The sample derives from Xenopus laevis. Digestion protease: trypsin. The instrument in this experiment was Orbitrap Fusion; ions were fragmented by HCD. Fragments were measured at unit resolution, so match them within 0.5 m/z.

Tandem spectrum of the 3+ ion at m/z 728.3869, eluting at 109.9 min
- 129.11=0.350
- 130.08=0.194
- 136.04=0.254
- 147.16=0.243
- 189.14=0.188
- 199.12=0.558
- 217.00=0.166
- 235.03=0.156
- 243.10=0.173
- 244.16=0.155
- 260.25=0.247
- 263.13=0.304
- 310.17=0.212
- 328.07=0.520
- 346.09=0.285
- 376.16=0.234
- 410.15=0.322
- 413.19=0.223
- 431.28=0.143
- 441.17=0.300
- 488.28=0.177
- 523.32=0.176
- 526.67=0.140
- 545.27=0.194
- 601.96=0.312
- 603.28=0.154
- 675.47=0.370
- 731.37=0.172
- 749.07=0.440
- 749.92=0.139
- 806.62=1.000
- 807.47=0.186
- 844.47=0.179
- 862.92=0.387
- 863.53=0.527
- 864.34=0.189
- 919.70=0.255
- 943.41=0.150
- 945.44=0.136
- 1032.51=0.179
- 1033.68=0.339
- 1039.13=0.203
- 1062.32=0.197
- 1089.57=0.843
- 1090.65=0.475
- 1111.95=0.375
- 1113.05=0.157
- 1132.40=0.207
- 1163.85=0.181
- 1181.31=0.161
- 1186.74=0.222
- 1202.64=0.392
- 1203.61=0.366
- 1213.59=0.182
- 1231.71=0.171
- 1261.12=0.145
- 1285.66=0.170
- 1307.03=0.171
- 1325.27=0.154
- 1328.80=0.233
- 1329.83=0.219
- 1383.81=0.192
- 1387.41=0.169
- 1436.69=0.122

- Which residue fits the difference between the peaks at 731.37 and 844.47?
  Gap 113.10: leucine or isoleucine (L/I), residue mass 113.08.

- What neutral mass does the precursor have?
  2182.139 Da, where the mass equals 3 times (m/z − 1.00728).

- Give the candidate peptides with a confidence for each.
  ESEIIDFFLGSTLKDEVLK
Match confidence: 0.99

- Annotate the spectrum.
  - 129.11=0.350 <y1-H2O>
- 130.08=0.194 <?>
- 136.04=0.254 <?>
- 147.16=0.243 <y1>
- 189.14=0.188 <a2>
- 199.12=0.558 <b2-H2O>
- 217.00=0.166 <b2>
- 235.03=0.156 <?>
- 243.10=0.173 <y2-NH3>
- 244.16=0.155 <?>
- 260.25=0.247 <y2>
- 263.13=0.304 <?>
- 310.17=0.212 <?>
- 328.07=0.520 <b3-H2O>
- 346.09=0.285 <b3>
- 376.16=0.234 <?>
- 410.15=0.322 <?>
- 413.19=0.223 <?>
- 431.28=0.143 <?>
- 441.17=0.300 <b4-H2O>
- 488.28=0.177 <y4>
- 523.32=0.176 <?>
- 526.67=0.140 <?>
- 545.27=0.194 <y10++>
- 601.96=0.312 <y11++>
- 603.28=0.154 <y5>
- 675.47=0.370 <y12++>
- 731.37=0.172 <y6>
- 749.07=0.440 <y13++>
- 749.92=0.139 <?>
- 806.62=1.000 <y14++>
- 807.47=0.186 <?>
- 844.47=0.179 <y7>
- 862.92=0.387 <y15++>
- 863.53=0.527 <?>
- 864.34=0.189 <?>
- 919.70=0.255 <y16++>
- 943.41=0.150 <?>
- 945.44=0.136 <y8>
- 1032.51=0.179 <y9>
- 1033.68=0.339 <?>
- 1039.13=0.203 <?>
- 1062.32=0.197 <?>
- 1089.57=0.843 <y10>
- 1090.65=0.475 <y10 iso1>
- 1111.95=0.375 <?>
- 1113.05=0.157 <?>
- 1132.40=0.207 <?>
- 1163.85=0.181 <?>
- 1181.31=0.161 <?>
- 1186.74=0.222 <?>
- 1202.64=0.392 <y11>
- 1203.61=0.366 <y11 iso1>
- 1213.59=0.182 <?>
- 1231.71=0.171 <?>
- 1261.12=0.145 <?>
- 1285.66=0.170 <?>
- 1307.03=0.171 <?>
- 1325.27=0.154 <?>
- 1328.80=0.233 <?>
- 1329.83=0.219 <?>
- 1383.81=0.192 <?>
- 1387.41=0.169 <?>
- 1436.69=0.122 <?>